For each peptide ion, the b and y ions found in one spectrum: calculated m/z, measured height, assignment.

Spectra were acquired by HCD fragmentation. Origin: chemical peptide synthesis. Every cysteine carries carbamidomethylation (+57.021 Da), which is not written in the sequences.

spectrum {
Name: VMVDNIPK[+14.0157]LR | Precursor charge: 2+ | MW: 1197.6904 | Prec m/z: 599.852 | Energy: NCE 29
175.119 [180] y1 / 231.116 [789] b2 / 288.203 [50] y2
330.185 [40] b3 / 377.750 [410] y6++ / 435.264 [170] y7++
484.798 [849] y8++ / 527.366 [879] y4 / 550.318 [789] y9++
559.254 [70] b5 / 640.450 [140] y5 / 754.493 [350] y6
869.520 [699] y7 / 968.589 [999] y8 / 1024.586 [50] b9
1099.629 [80] y9
}

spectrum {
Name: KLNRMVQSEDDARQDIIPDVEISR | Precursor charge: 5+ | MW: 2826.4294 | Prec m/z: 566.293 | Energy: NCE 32
175.119 [190] y1 / 262.151 [130] y2 / 302.177 [20] y5++
322.189 [10] b5++ / 371.723 [20] b6++ / 375.235 [270] y3
408.217 [330] y7++ / 435.753 [40] b7++ / 479.269 [20] b8++
504.278 [340] y4 / 543.790 [40] b9++ / 596.288 [999] b15+++
601.303 [30] b10++ / 603.346 [190] y5 / 633.983 [200] b16+++
658.817 [60] b11++ / 671.678 [30] b17+++ / 694.335 [10] b12++
718.373 [150] y6 / 772.386 [10] b13++ / 815.426 [270] y7
893.929 [340] b15++ / 950.471 [190] b16++ / 1007.013 [80] b17++
1113.053 [20] b19++
}

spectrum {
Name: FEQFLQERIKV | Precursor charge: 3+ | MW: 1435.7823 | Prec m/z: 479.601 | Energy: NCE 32
118.086 [130] y1 / 246.181 [250] y2 / 277.118 [390] b2
322.708 [30] y5++ / 359.265 [20] y3 / 386.737 [120] y6++
405.177 [210] b3 / 443.279 [260] y7++ / 515.366 [250] y4
516.814 [220] y8++ / 552.245 [30] b4 / 580.843 [160] y9++
644.409 [480] y5 / 772.468 [999] y6 / 885.552 [799] y7
1032.620 [370] y8
}